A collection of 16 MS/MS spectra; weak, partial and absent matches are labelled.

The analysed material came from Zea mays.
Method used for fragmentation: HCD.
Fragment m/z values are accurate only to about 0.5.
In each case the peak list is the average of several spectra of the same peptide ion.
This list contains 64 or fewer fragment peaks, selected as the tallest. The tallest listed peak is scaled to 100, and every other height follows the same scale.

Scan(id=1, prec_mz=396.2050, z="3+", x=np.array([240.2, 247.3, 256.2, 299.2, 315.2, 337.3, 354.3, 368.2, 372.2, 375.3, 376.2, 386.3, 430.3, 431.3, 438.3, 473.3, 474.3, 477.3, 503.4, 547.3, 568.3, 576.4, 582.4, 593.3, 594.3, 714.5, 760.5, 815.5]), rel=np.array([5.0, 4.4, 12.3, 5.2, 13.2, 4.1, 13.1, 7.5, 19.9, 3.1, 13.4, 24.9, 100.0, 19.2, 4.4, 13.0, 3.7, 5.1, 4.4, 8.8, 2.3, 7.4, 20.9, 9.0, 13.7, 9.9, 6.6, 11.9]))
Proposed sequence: YAHTHFPSVK
Match probability: 0.90
Could also be: none close
Cleavages seen: 3 of 9
Fragment matches:
315.2	y3-H2O
354.3	b3-H2O
372.2	b3
430.3	y4
431.3	y4 13C
473.3	b4
474.3	b4 13C
503.4	y9-H2O(2+)
714.5	y6
815.5	y7

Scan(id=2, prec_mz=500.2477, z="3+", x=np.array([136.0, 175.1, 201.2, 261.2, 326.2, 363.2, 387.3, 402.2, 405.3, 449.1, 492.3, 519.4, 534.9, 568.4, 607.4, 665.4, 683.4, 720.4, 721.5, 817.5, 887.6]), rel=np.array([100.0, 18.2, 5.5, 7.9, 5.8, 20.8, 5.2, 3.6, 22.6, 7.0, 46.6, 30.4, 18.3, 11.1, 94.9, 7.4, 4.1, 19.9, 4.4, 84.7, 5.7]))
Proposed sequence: YPGIHNPLDETSR
Match probability: 0.99
Could also be: none close
Cleavages seen: 9 of 12
Fragment matches:
136.0	immonium Y
175.1	y1
261.2	b2
363.2	y3
492.3	y4
534.9	y9(2+)
568.4	b5
607.4	y5
665.4	b6-NH3
720.4	y6
721.5	y6 13C
817.5	y7

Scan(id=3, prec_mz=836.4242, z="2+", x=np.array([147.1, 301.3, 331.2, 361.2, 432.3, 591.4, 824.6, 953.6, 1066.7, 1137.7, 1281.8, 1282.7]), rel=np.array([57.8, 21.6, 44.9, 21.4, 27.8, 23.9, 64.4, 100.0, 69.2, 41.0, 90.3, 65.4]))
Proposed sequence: YAGVGSAIEYAVC[Carbamidomethyl]ALK
Match probability: 0.90
Could also be: none close
Cleavages seen: 7 of 15
Fragment matches:
147.1	y1
331.2	y3
824.6	y7
953.6	y8
1066.7	y9
1137.7	y10
1281.8	y12
1282.7	y12 13C

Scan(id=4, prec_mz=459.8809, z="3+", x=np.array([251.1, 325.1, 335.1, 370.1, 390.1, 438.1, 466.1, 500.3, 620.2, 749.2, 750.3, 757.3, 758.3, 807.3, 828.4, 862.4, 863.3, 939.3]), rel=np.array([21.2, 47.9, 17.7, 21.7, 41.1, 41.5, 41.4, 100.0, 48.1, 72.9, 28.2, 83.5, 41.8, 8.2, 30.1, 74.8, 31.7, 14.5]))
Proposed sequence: YGASHLETENEK
Match probability: 0.90
Could also be: none close
Cleavages seen: 5 of 11
Fragment matches:
251.1	y4-H2O(2+)
390.1	y3
500.3	y8(2+)
620.2	y5
749.2	y6
750.3	y6 13C
862.4	y7
863.3	y7 13C

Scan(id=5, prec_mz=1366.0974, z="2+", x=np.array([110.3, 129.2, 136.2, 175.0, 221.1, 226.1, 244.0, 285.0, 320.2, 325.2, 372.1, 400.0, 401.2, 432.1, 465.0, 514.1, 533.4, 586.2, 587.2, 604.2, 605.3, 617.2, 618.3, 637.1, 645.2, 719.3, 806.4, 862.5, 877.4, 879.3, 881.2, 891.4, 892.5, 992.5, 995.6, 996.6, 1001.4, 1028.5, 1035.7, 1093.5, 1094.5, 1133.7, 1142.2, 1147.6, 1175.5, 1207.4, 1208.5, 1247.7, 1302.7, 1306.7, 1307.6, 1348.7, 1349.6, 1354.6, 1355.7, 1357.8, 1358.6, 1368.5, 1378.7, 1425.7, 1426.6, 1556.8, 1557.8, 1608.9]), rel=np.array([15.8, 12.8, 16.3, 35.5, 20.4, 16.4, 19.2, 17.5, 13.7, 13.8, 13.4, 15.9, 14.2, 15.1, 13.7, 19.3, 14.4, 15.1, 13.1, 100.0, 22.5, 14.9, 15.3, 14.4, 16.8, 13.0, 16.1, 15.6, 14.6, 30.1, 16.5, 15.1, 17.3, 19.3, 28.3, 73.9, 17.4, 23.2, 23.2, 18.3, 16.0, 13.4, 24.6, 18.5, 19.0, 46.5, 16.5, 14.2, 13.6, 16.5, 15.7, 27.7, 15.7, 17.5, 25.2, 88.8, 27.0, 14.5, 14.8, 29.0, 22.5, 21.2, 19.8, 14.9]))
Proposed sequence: YGVENVNDHFMAFNTIC[Carbamidomethyl]DATQER
Match probability: 0.99
Could also be: none close
Cleavages seen: 18 of 22
Fragment matches:
175.0	y1
221.1	b2
320.2	b3
432.1	y3
533.4	y4
604.2	y5
605.3	y5 13C
645.2	b6-NH3
719.3	y6
879.3	y7
891.4	b8
992.5	y8
1028.5	b9
1035.7	y17(2+)
1093.5	y9
1094.5	y9 13C
1142.2	y19(2+)
1147.6	a10
1175.5	b10
1207.4	y10
1208.5	y10 13C
1306.7	b11
1307.6	b11 13C
1354.6	y11
1425.7	y12
1426.6	y12 13C
1556.8	y13
1557.8	y13 13C

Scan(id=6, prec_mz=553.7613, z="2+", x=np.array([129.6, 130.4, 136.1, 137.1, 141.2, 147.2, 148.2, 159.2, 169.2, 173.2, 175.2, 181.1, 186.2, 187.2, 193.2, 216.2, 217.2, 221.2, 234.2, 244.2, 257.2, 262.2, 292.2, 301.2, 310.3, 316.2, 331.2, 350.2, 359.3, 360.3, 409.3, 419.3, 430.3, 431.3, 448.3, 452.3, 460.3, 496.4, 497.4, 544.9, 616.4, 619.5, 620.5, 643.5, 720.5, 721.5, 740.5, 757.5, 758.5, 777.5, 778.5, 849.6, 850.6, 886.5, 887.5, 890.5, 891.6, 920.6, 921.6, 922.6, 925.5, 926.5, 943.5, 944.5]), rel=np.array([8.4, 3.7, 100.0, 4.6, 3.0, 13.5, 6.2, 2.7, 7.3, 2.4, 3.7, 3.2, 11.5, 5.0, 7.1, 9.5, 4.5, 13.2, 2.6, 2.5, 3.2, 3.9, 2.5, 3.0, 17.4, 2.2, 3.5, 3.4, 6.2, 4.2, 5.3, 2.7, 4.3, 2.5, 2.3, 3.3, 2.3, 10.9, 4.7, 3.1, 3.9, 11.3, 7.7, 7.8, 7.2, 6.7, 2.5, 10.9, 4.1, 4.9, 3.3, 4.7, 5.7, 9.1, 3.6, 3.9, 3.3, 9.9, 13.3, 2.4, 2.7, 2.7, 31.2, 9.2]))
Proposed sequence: YGENFSVYK
Match probability: 0.99
Could also be: none close
Cleavages seen: 8 of 8
Fragment matches:
147.2	y1
193.2	a2
221.2	b2
292.2	y2-H2O
310.3	y2
350.2	b3
409.3	y3
496.4	y4
497.4	y4 13C
643.5	y5
740.5	y6-NH3
757.5	y6
758.5	y6 13C
886.5	y7
887.5	y7 13C
925.5	y8-H2O
943.5	y8
944.5	y8 13C

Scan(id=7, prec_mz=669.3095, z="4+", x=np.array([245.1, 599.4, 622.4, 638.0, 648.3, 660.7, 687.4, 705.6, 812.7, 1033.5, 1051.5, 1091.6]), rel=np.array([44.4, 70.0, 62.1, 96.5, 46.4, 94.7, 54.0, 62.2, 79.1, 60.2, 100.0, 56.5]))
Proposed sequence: VSGLNEHATSVHDLYPDGTTTC[Carbamidomethyl]GSR
Match probability: 0.60
Could also be: none close
Fragment matches:
245.1	y2-NH3
812.7	b15(2+)
1051.5	y10

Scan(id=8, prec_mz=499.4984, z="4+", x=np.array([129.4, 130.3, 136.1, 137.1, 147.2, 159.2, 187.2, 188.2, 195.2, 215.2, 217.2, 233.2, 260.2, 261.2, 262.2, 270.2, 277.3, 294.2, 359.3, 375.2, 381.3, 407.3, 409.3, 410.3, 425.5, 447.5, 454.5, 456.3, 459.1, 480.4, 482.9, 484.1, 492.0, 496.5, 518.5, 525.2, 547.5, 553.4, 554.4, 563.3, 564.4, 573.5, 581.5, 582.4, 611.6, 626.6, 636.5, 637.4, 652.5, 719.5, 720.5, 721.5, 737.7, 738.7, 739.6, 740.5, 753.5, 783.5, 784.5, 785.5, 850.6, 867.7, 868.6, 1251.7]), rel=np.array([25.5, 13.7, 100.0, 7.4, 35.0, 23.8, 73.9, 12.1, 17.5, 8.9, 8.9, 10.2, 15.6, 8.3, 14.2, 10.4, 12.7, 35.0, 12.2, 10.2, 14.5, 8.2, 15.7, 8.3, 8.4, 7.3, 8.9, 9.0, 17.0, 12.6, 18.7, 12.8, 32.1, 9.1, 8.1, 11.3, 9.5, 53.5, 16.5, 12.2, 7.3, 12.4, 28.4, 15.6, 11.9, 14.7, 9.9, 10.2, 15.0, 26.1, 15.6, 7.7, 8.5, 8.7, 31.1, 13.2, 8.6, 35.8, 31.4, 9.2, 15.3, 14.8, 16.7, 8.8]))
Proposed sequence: YPGDSSHPTWQSVGHVIK
Match probability: 0.99
Could also be: none close
Cleavages seen: 10 of 17
Fragment matches:
136.1	immonium Y
147.2	y1
159.2	immonium W
233.2	a2
260.2	y2
277.3	y5(2+)
359.3	y3
496.5	y4
518.5	y9-H2O(2+)
553.4	y5
554.4	y5 13C
626.6	y11(2+)
652.5	y6
738.7	y13(2+)
739.6	y7
740.5	y7 13C
850.6	y8-NH3
867.7	y8
1251.7	y11

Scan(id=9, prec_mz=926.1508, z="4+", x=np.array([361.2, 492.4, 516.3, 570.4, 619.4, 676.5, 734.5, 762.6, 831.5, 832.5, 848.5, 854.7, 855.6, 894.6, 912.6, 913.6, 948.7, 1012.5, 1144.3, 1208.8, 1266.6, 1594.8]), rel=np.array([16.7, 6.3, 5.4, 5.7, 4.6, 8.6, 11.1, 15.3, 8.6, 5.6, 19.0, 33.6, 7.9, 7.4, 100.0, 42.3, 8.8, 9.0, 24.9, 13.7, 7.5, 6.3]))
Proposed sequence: YTHNFANYQFEYDDWLAEQC[Carbamidomethyl]GHPPVEEWR
Match probability: 0.90
Could also be: none close
Cleavages seen: 13 of 28
Fragment matches:
361.2	y2
516.3	b4
570.4	b9(2+)
619.4	y4
734.5	b6
762.6	y12(2+)
831.5	b7-NH3
832.5	b7-NH3 13C
848.5	b7
854.7	y14(2+)
894.6	y7-H2O
912.6	y7
913.6	y7 13C
1144.3	y18(2+)
1208.8	y19(2+)
1266.6	y10
1594.8	y13

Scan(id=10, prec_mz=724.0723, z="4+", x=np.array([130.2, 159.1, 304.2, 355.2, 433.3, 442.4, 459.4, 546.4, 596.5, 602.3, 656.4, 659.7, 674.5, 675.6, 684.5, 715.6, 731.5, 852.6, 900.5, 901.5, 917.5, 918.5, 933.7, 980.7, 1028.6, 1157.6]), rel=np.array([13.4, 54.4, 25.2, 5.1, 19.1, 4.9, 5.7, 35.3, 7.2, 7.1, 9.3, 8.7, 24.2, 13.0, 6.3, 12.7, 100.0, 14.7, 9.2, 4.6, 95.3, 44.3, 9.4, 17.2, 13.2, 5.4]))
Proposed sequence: YGNNNSYGHDTHINNFQWGQLEER
Match probability: 0.90
Could also be: none close
Cleavages seen: 6 of 23
Fragment matches:
159.1	immonium W
304.2	y2
433.3	y3
459.4	y7(2+)
546.4	y4
656.4	y5-H2O
659.7	b17(3+)
674.5	y5
675.6	y5 13C
731.5	y6
900.5	y7-NH3
901.5	y7-NH3 13C
917.5	y7
918.5	y7 13C
980.7	b17-NH3(2+)
1028.6	y8-NH3

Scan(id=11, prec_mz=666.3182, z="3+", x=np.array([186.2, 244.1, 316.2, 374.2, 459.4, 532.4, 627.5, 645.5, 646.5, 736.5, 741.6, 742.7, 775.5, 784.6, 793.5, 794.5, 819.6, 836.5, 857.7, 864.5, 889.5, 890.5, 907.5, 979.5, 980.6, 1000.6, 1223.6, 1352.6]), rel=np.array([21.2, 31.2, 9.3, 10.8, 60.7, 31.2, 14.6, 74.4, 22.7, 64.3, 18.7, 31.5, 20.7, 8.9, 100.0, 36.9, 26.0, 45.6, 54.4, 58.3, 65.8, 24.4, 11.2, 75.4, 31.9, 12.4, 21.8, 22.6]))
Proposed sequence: VRFEGFGADEDEWVNVK
Match probability: 0.99
Could also be: none close
Cleavages seen: 10 of 16
Fragment matches:
459.4	y4
532.4	b4
627.5	y5-H2O or y16-H2O(3+)
645.5	y5
646.5	y5 13C
736.5	b6
775.5	b7-H2O
793.5	b7
794.5	b7 13C
819.6	b14(2+)
864.5	b8
889.5	y7
890.5	y7 13C
979.5	b9
980.6	b9 13C
1000.6	y8-H2O
1223.6	b11
1352.6	b12

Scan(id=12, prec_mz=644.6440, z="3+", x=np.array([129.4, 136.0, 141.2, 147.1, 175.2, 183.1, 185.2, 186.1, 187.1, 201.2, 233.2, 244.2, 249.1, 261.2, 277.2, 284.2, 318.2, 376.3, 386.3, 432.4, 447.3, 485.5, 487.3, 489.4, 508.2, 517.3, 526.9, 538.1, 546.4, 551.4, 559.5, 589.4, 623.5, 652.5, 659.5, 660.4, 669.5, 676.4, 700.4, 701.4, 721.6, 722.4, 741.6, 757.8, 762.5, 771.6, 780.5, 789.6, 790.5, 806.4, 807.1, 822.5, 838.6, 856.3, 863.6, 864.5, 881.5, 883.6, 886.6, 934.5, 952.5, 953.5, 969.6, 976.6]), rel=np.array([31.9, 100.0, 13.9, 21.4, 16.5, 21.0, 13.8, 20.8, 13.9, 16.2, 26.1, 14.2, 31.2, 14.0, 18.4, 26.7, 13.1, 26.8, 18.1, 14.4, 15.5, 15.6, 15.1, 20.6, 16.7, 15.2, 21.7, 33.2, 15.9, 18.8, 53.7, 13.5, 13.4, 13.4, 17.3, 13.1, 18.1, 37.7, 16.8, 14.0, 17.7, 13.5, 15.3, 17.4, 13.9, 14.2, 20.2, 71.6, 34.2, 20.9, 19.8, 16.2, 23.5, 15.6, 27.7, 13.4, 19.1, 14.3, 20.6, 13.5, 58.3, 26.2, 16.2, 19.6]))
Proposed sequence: YPIYDQTVYLNDYHK
Match probability: 0.99
Could also be: none close
Cleavages seen: 8 of 14
Fragment matches:
136.0	immonium Y
147.1	y1
233.2	a2
261.2	b2
284.2	y2
447.3	y3
676.4	y5
789.6	y6
790.5	y6 13C
881.5	b7
952.5	y7
953.5	y7 13C

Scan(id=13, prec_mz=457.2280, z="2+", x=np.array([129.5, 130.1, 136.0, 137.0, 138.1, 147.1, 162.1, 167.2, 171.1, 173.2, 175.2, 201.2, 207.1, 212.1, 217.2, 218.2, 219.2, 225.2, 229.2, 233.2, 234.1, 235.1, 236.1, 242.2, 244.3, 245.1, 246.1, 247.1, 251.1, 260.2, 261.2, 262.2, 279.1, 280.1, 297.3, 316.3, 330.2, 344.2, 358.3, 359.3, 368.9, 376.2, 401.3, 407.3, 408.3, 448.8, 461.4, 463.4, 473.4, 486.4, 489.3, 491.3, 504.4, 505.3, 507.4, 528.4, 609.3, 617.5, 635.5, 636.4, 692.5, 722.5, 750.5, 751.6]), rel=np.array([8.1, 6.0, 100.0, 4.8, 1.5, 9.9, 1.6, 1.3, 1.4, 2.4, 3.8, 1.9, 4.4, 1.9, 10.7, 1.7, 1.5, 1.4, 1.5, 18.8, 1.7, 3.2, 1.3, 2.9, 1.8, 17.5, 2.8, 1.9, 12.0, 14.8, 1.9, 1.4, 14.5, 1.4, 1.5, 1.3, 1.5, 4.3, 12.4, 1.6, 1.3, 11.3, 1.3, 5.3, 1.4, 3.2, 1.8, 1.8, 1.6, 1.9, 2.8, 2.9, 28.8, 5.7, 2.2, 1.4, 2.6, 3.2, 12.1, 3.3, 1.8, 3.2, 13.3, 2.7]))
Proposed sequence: YDMPFLK
Match probability: 0.99
Could also be: none close
Cleavages seen: 6 of 6
Fragment matches:
130.1	y1-NH3
147.1	y1
242.2	y2-H2O
251.1	a2
260.2	y2
279.1	b2
407.3	y3
408.3	y3 13C
489.3	b4-H2O
504.4	y4
505.3	y4 13C
617.5	y5-H2O
635.5	y5
636.4	y5 13C
750.5	y6
751.6	y6 13C

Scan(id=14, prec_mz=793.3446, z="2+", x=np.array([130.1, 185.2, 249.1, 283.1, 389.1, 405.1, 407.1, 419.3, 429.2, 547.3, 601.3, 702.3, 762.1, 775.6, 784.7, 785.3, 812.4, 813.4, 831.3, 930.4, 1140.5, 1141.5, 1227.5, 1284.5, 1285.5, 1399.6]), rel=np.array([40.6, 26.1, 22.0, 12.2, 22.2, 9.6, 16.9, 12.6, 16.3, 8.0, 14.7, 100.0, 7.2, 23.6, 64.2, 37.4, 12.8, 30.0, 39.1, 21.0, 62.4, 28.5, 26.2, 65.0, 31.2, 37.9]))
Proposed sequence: WDGSFYQFDAHGR
Match probability: 0.90
Could also be: none close
Cleavages seen: 5 of 12
Fragment matches:
407.1	y7-H2O(2+) or y7-NH3(2+)
702.3	y6
784.7	prec-H2O(2+)
785.3	prec-NH3(2+)
812.4	y7-H2O
813.4	y7-NH3
1140.5	y9
1141.5	y9 13C
1227.5	y10
1284.5	y11
1285.5	y11 13C
1399.6	y12

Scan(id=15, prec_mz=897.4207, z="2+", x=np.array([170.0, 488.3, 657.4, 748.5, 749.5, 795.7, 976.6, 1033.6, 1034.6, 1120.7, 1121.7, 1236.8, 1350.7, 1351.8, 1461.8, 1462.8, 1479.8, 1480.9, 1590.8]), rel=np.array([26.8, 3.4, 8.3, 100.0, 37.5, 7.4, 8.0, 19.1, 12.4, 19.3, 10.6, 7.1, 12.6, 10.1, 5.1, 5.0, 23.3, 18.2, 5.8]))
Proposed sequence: WQEDDSGIDPVTYLR
Match probability: 0.90
Could also be: none close
Cleavages seen: 6 of 14
Fragment matches:
657.4	b5-NH3
748.5	y6
749.5	y6 13C
976.6	y8
1033.6	y9
1034.6	y9 13C
1120.7	y10
1121.7	y10 13C
1350.7	y12
1351.8	y12 13C
1461.8	y13-H2O
1462.8	y13-H2O 13C
1479.8	y13
1480.9	y13 13C
1590.8	y14-NH3

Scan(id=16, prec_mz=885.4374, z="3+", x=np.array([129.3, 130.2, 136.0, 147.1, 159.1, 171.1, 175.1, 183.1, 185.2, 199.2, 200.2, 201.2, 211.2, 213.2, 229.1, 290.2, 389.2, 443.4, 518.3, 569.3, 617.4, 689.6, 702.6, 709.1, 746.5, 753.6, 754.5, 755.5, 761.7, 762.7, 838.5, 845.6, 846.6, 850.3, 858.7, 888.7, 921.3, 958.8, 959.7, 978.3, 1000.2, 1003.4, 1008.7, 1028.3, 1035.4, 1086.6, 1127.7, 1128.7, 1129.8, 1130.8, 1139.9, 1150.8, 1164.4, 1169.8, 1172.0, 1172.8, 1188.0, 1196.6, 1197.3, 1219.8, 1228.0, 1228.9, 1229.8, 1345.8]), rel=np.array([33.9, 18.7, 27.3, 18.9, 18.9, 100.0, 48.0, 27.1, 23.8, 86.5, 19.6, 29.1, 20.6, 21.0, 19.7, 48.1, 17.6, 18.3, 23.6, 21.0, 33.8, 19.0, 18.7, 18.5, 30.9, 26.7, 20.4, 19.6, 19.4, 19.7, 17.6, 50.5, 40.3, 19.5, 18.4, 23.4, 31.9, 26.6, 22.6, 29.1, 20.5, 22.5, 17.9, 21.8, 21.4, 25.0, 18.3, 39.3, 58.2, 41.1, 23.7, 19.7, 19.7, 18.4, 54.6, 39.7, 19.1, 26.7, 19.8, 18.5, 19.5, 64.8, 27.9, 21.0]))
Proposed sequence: VVIGSEDLAAN[Deamidated]HDVM[Oxidation]QIVEVLDDR
Match probability: 0.90
Could also be: VVIGSEDLAANHDVM[Oxidation]Q[Deamidated]IVEVLDDR 0.10
The peaks do not settle the modification site.
Cleavages seen: 12 of 23
Fragment matches for the leading candidate:
171.1	a2
175.1	y1
199.2	b2
290.2	y2
518.3	y4
617.4	y5
702.6	b14-H2O(2+)
746.5	y6
845.6	y7
850.3	y14(2+)
921.3	y16(2+)
978.3	y17(2+)
1086.6	y9
1172.0	y21(2+)
1219.8	y22-H2O(2+)
1228.9	y22(2+)